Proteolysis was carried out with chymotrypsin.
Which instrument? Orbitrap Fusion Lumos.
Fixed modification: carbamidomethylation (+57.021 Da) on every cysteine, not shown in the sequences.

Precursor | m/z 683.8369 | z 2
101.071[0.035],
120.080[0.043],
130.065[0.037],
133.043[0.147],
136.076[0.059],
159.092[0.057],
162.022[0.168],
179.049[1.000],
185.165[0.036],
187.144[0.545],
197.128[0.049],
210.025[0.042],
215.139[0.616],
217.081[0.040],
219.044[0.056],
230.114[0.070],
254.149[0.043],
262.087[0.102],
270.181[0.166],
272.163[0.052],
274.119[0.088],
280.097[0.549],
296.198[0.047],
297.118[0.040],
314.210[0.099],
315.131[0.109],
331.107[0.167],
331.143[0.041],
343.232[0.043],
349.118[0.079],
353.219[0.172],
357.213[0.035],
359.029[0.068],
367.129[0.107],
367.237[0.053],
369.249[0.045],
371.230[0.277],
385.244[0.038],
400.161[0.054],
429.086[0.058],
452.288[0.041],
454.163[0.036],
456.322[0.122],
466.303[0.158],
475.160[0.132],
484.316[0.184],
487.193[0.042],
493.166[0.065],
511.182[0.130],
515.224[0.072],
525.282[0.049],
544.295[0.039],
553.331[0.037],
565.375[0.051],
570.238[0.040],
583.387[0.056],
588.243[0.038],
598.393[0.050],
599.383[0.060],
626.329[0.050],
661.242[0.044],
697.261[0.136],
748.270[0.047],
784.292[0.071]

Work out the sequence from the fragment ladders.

Precursor neutral mass is 1365.659 Da (m/z 683.8369, charge state 2+).

y-ion ladder, read starting at the C-terminus, from H2O plus a proton (19.018):
y1 179.049: +160.031 = C(+57.02)
y2 280.097: +101.048 = T
y3 367.129: +87.032 = S
y4 454.163: +87.034 = S
y5 511.182: +57.019 = G
y6 697.261: +186.079 = W
y7 784.292: +87.031 = S
MH+ minus the last y ion: 582.37 = an open gap

Here is the b series, read from the N-terminus and starting from a proton (1.007):
b2 215.139: +214.132 = a gap that fits L/I + T (order open)
b3 314.210: +99.071 = V
b4 371.230: +57.020 = G
b5 484.316: +113.086 = L/I
b6 583.387: +99.071 = V

Sequence with mass gaps: (214.132 Da)VGLVSWGSSTC. L stands for leucine or isoleucine, which have the same mass.

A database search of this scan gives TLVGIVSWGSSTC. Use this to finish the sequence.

TL accounts for the 214.132 gap (calc. 214.132).
Its calculated mass is 1365.660 Da, and the precursor gives 1365.659.

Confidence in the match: 99%
Ion assignments: 179.049: y1, 280.097: y2, 367.129: y3, 454.163: y4, 511.182: y5, 697.261: y6, 784.292: y7, 215.139: b2, 314.210: b3, 371.230: b4, 484.316: b5, 583.387: b6, 262.087: y2-H2O, 349.118: y3-H2O, 197.128: b2-H2O, 296.198: b3-H2O, 353.219: b4-H2O, 466.303: b5-H2O, 565.375: b6-H2O, 187.144: a2, 343.232: a4, 456.322: a5, 270.181: int LVG, 274.119: int SW, 331.143: int SWG, 357.213: int GIVS, 369.249: int VGIV, 133.043: C(cam) immonium, 159.092: W immonium